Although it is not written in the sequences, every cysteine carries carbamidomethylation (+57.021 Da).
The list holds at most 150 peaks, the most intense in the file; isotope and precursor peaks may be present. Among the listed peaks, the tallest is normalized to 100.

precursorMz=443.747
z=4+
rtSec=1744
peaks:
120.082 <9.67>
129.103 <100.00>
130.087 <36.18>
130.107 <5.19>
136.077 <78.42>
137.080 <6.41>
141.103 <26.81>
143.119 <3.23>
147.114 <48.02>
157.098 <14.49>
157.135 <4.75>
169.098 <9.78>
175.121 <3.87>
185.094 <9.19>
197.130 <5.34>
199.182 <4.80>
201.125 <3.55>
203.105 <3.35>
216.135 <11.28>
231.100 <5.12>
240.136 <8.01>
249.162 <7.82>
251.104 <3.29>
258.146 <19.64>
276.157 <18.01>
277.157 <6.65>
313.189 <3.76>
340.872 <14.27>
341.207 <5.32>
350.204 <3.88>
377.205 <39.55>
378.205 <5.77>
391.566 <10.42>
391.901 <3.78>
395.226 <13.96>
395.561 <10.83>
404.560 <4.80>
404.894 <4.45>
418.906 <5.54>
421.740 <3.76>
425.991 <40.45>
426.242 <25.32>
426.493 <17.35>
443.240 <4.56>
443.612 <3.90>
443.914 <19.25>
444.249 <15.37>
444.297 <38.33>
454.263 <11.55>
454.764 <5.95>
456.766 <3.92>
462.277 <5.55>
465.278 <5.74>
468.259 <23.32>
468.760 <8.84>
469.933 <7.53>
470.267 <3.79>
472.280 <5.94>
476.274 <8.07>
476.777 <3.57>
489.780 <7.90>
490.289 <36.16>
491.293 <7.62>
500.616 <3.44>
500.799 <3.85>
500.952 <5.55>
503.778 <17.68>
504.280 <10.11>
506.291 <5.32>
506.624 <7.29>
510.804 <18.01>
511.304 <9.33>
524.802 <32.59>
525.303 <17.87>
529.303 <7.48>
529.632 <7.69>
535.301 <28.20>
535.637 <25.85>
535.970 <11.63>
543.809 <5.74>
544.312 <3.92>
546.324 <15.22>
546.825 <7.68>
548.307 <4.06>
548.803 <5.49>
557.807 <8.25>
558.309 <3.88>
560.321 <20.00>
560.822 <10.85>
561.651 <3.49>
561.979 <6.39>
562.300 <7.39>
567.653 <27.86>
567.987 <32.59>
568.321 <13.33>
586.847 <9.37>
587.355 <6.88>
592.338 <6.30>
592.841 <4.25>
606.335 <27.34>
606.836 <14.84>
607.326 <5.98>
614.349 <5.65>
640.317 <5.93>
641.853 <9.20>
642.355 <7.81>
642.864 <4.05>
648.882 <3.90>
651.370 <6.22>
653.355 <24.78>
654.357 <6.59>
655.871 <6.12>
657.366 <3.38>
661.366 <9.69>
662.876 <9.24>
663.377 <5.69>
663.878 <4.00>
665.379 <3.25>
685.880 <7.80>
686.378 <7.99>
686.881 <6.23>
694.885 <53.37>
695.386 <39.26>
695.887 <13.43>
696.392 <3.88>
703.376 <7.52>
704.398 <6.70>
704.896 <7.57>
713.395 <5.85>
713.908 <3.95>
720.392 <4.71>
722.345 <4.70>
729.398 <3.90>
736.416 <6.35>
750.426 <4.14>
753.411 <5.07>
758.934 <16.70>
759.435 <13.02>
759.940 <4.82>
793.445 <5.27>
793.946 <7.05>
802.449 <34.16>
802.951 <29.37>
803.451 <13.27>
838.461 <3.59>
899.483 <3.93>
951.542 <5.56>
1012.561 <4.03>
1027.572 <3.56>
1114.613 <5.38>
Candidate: APSKSELRHLYLTEK [confident, 99%]
Modified residues: none | Monoisotopic mass: 1770.9628 Da | Bonds covered: 12 of 14 | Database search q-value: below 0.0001 | Stretches of unproven order: L7-H9
Ion assignments: 147.114 [y1], 276.157 [y2], 377.205 [y3], 490.289 [y4], 653.355 [y5], 586.847 [y9 2+], 391.566 [y9 3+], 651.370 [y10 2+], 694.885 [y11 2+], 758.934 [y12 2+], 506.291 [y12 3+], 802.449 [y13 2+], 535.301 [y13 3+], 567.653 [y14 3+], 425.991 [y14 4+], 169.098 [b2], 503.778 [b9 2+], 560.321 [b10 2+], 641.853 [b11 2+], 129.103 [y1-H2O], 130.087 [y1-NH3], 258.146 [y2-H2O], 472.280 [y4-H2O], 685.880 [y11-H2O 2+], 686.378 [y11-NH3 2+], 750.426 [y12-NH3 2+], 793.445 [y13-H2O 2+], 426.242 [b8-H2O 2+], 141.103 [a2], 157.098 [int. PS-CO], 185.094 [int. PS], 203.105 [int. TE-CO], 216.135 [int. SK], 231.100 [int. TE], 249.162 [int. LY-CO], 277.157 [int. LY], 313.189 [int. PSK], 378.205 [int. YLT], 491.293 [int. LYLT], 136.077 [Imm-Y], 130.107 [y1-H2O 13C], 137.080 [Imm-Y 13C], 391.901 [y9 3+ 13C], 504.280 [b9 2+ 13C], 506.624 [y12 3+ 13C], 535.637 [y13 3+ 13C], 535.970 [y13 3+ 13C2], 560.822 [b10 2+ 13C], 567.987 [y14 3+ 13C], 568.321 [y14 3+ 13C2], 642.355 [b11 2+ 13C], 654.357 [y5 13C], 686.881 [y11-NH3 2+ 13C], 695.386 [y11 2+ 13C], 695.887 [y11 2+ 13C2], 696.392 [y11 2+ 13C3], 759.435 [y12 2+ 13C], 759.940 [y12 2+ 13C2], 793.946 [y13-H2O 2+ 13C], 802.951 [y13 2+ 13C], 803.451 [y13 2+ 13C2]

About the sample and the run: Proteolytic enzyme: trypsin. The measurements used Orbitrap Exploris 480 as the mass spectrometer and HCD for fragmentation.